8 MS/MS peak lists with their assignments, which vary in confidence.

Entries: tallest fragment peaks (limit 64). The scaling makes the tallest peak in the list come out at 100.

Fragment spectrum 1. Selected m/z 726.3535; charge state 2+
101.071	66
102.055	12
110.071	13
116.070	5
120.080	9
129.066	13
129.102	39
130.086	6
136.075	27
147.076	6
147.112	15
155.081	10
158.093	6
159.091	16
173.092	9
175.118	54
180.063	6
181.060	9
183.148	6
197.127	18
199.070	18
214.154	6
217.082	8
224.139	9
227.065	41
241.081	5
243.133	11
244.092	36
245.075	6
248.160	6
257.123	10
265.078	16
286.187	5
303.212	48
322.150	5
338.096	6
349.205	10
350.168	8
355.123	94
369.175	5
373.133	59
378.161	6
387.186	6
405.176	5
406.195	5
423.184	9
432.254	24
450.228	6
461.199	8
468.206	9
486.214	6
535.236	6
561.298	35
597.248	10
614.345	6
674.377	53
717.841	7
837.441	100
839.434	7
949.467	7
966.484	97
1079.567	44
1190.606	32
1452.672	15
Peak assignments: no ion series assigned
Candidate: no confident match

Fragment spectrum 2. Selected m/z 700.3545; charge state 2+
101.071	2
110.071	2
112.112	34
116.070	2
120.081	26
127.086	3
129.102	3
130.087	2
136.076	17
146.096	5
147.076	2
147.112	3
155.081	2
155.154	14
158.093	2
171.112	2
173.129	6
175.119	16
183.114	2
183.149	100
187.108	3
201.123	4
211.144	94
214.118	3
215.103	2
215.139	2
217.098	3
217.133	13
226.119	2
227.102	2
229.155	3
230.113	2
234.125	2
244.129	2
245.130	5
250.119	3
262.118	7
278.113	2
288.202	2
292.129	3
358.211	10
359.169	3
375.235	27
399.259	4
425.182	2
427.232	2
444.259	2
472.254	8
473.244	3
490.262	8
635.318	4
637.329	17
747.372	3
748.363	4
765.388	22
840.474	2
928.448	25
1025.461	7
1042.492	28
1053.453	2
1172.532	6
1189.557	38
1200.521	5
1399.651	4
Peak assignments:
| m/z | ion |
|---|---|
| 175.119 | y1 |
| 288.202 | y2 |
| 375.235 | y3 |
| 490.262 | y4 |
| 637.329 | y5 |
| 765.388 | y6 |
| 928.448 | y7 |
| 1042.492 | y8 |
| 1189.557 | y9 |
| 211.144 | b2 |
| 358.211 | b3 |
| 472.254 | b4 |
| 635.318 | b5 |
| 158.093 | y1-NH3 |
| 747.372 | y6-H2O |
| 748.363 | y6-NH3 |
| 1172.532 | y9-NH3 |
| 112.112 | a1 |
| 183.149 | a2 |
| 444.259 | a4 |
| 173.129 | internal-SI-CO |
| 183.114 | internal-SI-H2O |
| 201.123 | internal-SI |
| 234.125 | internal-FN-CO |
| 250.119 | internal-NY-CO |
| 262.118 | internal-FN |
| 278.113 | internal-NY |
| 292.129 | internal-YQ |
| 425.182 | internal-FNY |
| 101.071 | imm(Q) |
| 120.081 | imm(F) |
| 136.076 | imm(Y) |
Candidate: [Delta:H(2)C(2)]-LAFNYQFDSIR
P(correct): 85%
Close rivals: something else (prob. 15%)
Cleavages seen: 9 of 10

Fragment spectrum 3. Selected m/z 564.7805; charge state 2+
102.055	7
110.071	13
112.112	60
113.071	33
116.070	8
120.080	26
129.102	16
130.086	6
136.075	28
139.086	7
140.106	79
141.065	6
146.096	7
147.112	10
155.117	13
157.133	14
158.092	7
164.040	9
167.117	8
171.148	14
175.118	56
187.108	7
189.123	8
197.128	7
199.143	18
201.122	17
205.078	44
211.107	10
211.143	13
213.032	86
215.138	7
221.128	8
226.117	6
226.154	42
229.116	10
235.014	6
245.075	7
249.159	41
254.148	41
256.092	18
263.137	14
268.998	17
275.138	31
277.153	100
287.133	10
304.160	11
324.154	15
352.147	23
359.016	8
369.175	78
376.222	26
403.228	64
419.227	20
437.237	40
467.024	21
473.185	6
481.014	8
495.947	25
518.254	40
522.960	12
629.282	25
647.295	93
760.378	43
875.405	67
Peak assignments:
| m/z | ion |
|---|---|
| 175.118 | y1 |
| 304.160 | y2 |
| 403.228 | y3 |
| 518.254 | y4 |
| 647.295 | y5 |
| 324.154 | y5²⁺ |
| 760.378 | y6 |
| 875.405 | y7 |
| 140.106 | b1 |
| 254.148 | b2 |
| 369.175 | b3 |
| 158.092 | y1-NH3 |
| 287.133 | y2-NH3 |
| 629.282 | y5-H2O |
| 352.147 | b3-NH3 |
| 112.112 | a1 |
| 226.154 | a2 |
| 201.122 | internal-DI-CO |
| 229.116 | internal-DI |
| 245.075 | internal-ED |
| 473.185 | internal-DIED |
| 102.055 | imm(E) |
Candidate: [Delta:H(2)C(2)]-LNDIEDVER
P(correct): 90%
Cleavages seen: 8 of 8

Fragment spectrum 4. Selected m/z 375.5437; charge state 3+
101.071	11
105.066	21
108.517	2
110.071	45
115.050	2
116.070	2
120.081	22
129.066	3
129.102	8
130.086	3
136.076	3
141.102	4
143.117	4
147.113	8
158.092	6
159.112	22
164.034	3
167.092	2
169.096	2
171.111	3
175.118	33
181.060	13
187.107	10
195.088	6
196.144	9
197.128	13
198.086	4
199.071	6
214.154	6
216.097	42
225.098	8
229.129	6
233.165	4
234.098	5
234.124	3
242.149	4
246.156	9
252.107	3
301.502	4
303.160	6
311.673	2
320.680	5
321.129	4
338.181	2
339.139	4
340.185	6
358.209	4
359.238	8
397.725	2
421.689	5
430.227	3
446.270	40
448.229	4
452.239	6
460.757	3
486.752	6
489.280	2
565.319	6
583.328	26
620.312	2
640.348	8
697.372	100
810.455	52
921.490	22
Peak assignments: no ion series assigned
Candidate: unknown

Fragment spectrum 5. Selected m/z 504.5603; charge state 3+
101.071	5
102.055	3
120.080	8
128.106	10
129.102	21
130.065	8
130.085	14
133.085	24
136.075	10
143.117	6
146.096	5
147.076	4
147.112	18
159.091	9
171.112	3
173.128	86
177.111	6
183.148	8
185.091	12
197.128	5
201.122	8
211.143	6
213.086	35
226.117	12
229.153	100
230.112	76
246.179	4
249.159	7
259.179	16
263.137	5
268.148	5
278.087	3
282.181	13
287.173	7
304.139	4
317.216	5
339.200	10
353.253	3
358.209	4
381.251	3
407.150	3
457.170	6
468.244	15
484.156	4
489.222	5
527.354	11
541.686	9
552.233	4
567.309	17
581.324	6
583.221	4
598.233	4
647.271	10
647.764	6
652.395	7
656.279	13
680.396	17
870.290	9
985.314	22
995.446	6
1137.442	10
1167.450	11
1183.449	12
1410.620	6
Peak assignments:
| m/z | ion |
|---|---|
| 147.112 | y1 |
| 246.179 | y2 |
| 317.216 | y3 |
| 527.354 | y5 |
| 656.279 | y11²⁺ |
| 201.122 | b2 |
| 870.290 | b7 |
| 985.314 | b8 |
| 129.102 | y1-H2O |
| 130.085 | y1-NH3 |
| 229.153 | y2-NH3 |
| 647.271 | y11-H2O²⁺ |
| 647.764 | y11-NH3²⁺ |
| 173.128 | a2 |
| 282.181 | internal-PLA |
| 381.251 | internal-PLAV |
| 102.055 | imm(E) |
| 159.091 | imm(W) |
Candidate: SISNDWEDPLAVK with a calcium ion in place of two protons (+37.947 Da) (unlocalised)
P(correct): 90%

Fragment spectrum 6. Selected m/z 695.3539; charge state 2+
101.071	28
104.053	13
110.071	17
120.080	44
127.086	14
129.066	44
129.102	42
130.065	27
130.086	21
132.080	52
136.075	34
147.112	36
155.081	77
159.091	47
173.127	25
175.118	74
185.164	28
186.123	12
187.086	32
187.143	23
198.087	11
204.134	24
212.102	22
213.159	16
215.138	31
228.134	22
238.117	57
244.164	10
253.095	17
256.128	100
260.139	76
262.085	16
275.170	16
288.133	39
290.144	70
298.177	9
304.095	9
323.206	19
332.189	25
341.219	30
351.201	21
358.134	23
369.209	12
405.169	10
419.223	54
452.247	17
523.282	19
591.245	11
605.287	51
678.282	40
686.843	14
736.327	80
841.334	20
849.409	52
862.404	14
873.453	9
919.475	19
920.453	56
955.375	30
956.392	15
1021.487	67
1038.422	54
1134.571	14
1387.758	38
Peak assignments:
| m/z | ion |
|---|---|
| 147.112 | y1 |
| 204.134 | y2 |
| 275.170 | y3 |
| 332.189 | y4 |
| 419.223 | y5 |
| 605.287 | y7 |
| 736.327 | y8 |
| 849.409 | y9 |
| 920.453 | y10 |
| 1021.487 | y11 |
| 1134.571 | y12 |
| 155.081 | b2 |
| 256.128 | b3 |
| 369.209 | b4 |
| 129.102 | y1-H2O |
| 130.086 | y1-NH3 |
| 186.123 | y2-H2O |
| 238.117 | b3-H2O |
| 351.201 | b4-H2O |
| 452.247 | b5-H2O |
| 523.282 | b6-H2O |
| 127.086 | a2 |
| 228.134 | a3 |
| 341.219 | a4 |
| 686.843 | p-NH3²⁺ |
| 101.071 | internal-GA-CO |
| 129.066 | internal-GA |
| 187.143 | internal-TL-CO |
| 215.138 | internal-TL |
| 104.053 | imm(M) |
Candidate: PGTLTALMGESGAGK
P(correct): 99%
Cleavages seen: 12 of 14

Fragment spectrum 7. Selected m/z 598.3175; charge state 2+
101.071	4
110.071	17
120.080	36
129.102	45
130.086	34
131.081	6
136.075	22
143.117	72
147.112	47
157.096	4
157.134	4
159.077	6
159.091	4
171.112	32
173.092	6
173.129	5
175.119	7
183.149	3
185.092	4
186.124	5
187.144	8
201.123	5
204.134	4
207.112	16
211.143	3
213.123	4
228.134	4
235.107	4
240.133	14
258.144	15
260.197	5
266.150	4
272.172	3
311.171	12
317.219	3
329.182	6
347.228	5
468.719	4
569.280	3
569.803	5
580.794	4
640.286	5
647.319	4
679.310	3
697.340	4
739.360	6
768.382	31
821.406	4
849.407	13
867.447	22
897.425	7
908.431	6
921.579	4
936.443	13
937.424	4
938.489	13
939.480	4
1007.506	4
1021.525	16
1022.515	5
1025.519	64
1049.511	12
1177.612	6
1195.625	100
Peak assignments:
| m/z | ion |
|---|---|
| 147.112 | y1 |
| 260.197 | y2 |
| 347.228 | y3 |
| 569.280 | y5 |
| 697.340 | y6 |
| 768.382 | y7 |
| 867.447 | y8 |
| 938.489 | y9 |
| 1025.519 | y10 |
| 569.803 | y11²⁺ |
| 171.112 | b2 |
| 258.144 | b3 |
| 329.182 | b4 |
| 849.407 | b9 |
| 936.443 | b10 |
| 1049.511 | b11 |
| 129.102 | y1-H2O |
| 130.086 | y1-NH3 |
| 1007.506 | y10-H2O |
| 240.133 | b3-H2O |
| 311.171 | b4-H2O |
| 143.117 | a2 |
| 821.406 | a9 |
| 1021.525 | a11 |
| 1195.625 | p |
| 131.081 | internal-SA-CO |
| 159.077 | internal-SA |
| 173.129 | internal-LS-CO |
| 201.123 | internal-LS |
| 101.071 | imm(Q) |
Candidate: GLSAVAQAESLK with a sodium ion in place of a proton (+21.982 Da) (unlocalised)
P(correct): 90%

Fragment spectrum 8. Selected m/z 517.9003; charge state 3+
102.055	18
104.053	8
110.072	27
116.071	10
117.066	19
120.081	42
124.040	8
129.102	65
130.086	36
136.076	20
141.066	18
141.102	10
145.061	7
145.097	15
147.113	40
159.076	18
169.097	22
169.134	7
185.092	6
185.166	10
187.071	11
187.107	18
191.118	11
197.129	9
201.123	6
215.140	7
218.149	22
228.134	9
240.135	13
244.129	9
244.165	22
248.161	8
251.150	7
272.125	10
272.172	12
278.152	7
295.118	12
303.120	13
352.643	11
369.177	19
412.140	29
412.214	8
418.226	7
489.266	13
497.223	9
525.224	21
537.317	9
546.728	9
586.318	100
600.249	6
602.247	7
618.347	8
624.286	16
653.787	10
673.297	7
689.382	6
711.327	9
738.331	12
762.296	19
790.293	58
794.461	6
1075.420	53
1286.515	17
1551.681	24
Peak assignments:
| m/z | ion |
|---|---|
| 147.113 | y1 |
| 248.161 | y2 |
| 546.728 | y9²⁺ |
| 653.787 | y11²⁺ |
| 145.061 | b2 |
| 790.293 | b7 |
| 1075.420 | b10 |
| 129.102 | y1-H2O |
| 130.086 | y1-NH3 |
| 116.071 | y2-NH3²⁺ |
| 1286.515 | b12-H2O |
| 117.066 | a2 |
| 762.296 | a7 |
| 1551.681 | p |
| 136.076 | imm(Y) |
Candidate: SGTLTYEAVDQTTK with a calcium ion in place of two protons (+37.947 Da); the site is not settled
P(correct): 90%

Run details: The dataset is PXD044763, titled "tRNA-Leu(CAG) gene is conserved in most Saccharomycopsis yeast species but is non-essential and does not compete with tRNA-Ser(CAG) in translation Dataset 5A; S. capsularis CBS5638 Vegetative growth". The sample was taken from Saccharomycopsis capsularis. Cells scraped from YPD agar; Preomics iST lysis, LysC/trypsin digestion, with or without iST column fractionation; C18 nanoLC (60 or 180 min gradient) on Q Exactive, data-dependent top-12 HCD. Proteins were cut into peptides with trypsin. Measurements were performed with Q Exactive as the instrument. The peak lists were processed by MaxQuant, which moves fragments of known charge to their 1+ m/z.